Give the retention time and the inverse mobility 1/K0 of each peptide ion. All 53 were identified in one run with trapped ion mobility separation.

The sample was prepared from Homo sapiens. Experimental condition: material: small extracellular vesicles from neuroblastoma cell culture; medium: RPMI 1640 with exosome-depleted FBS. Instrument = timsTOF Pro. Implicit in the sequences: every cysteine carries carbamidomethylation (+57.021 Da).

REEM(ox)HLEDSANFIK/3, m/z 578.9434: 18.8 min, 1/K0 0.874
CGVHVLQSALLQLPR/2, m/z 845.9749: 39.7 min, 1/K0 1.107
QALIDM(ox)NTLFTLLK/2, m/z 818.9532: 53.6 min, 1/K0 1.074
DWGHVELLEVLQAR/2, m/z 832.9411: 49.2 min, 1/K0 1.071
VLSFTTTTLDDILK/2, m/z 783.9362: 51.4 min, 1/K0 1.067
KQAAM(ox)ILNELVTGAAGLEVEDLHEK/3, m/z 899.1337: 46.8 min, 1/K0 1.146
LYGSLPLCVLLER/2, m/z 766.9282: 52.2 min, 1/K0 1.034
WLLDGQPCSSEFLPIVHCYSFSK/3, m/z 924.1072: 51.6 min, 1/K0 0.999
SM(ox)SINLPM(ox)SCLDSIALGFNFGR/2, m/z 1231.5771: 54.2 min, 1/K0 1.305
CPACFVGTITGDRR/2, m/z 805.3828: 24.4 min, 1/K0 1.050
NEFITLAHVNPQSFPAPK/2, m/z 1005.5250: 38.0 min, 1/K0 1.211
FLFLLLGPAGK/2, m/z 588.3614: 54.4 min, 1/K0 0.905
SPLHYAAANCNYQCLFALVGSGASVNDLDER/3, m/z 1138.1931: 48.1 min, 1/K0 1.064
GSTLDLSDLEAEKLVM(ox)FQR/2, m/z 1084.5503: 44.0 min, 1/K0 1.253
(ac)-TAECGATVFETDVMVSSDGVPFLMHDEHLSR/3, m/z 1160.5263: 43.1 min, 1/K0 1.100
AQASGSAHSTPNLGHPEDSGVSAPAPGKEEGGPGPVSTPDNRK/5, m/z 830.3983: 18.1 min, 1/K0 1.004
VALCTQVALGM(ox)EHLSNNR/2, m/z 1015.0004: 27.2 min, 1/K0 1.205
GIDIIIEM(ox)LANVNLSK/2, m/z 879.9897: 57.6 min, 1/K0 1.144
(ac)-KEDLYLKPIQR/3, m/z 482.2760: 22.7 min, 1/K0 0.793
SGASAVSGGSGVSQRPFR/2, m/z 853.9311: 15.2 min, 1/K0 1.150
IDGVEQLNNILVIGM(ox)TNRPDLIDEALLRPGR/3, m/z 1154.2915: 52.9 min, 1/K0 1.145
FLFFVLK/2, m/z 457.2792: 51.4 min, 1/K0 0.800
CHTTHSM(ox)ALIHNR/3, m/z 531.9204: 9.0 min, 1/K0 0.817
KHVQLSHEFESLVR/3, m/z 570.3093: 21.9 min, 1/K0 0.840
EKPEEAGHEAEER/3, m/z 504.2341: 8.1 min, 1/K0 0.806
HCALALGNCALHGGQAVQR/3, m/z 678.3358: 19.6 min, 1/K0 0.988
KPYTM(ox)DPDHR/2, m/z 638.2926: 9.0 min, 1/K0 0.902
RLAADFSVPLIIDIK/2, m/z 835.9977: 49.1 min, 1/K0 1.095
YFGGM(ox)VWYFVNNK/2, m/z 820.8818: 44.1 min, 1/K0 1.049
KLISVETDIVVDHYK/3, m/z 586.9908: 29.4 min, 1/K0 0.850
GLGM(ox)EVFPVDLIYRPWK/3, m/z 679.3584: 51.7 min, 1/K0 0.930
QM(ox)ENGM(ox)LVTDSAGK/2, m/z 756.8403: 13.2 min, 1/K0 0.999
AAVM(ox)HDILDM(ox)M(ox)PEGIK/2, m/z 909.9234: 24.5 min, 1/K0 1.108
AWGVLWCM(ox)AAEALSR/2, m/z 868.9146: 51.8 min, 1/K0 1.099
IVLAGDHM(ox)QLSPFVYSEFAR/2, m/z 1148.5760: 42.1 min, 1/K0 1.281
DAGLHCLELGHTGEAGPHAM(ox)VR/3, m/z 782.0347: 21.0 min, 1/K0 1.010
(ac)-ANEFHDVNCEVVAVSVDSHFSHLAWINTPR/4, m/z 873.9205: 45.5 min, 1/K0 1.041
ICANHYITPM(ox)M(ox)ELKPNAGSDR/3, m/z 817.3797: 19.8 min, 1/K0 0.944
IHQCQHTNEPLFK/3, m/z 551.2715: 11.8 min, 1/K0 0.791
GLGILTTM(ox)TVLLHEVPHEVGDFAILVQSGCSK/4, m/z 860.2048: 55.4 min, 1/K0 1.058
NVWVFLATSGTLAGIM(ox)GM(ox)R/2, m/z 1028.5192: 53.7 min, 1/K0 1.318
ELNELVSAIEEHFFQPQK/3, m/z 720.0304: 56.3 min, 1/K0 0.932
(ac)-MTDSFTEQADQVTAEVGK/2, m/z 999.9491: 32.1 min, 1/K0 1.136
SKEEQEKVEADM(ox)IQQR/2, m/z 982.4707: 10.7 min, 1/K0 1.101
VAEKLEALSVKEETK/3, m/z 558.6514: 18.2 min, 1/K0 0.861
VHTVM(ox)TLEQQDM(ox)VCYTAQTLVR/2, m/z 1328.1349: 31.3 min, 1/K0 1.286
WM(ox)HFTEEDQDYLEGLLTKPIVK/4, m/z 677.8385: 45.4 min, 1/K0 0.935
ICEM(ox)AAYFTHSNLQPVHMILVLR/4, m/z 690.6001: 43.5 min, 1/K0 0.927
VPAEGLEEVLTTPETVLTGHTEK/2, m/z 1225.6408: 48.4 min, 1/K0 1.318
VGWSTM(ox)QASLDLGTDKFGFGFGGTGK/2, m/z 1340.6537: 45.8 min, 1/K0 1.352
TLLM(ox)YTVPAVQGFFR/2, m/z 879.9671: 53.2 min, 1/K0 1.102
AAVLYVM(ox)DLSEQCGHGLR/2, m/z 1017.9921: 31.2 min, 1/K0 1.215
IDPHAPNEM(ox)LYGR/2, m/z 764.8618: 19.0 min, 1/K0 1.014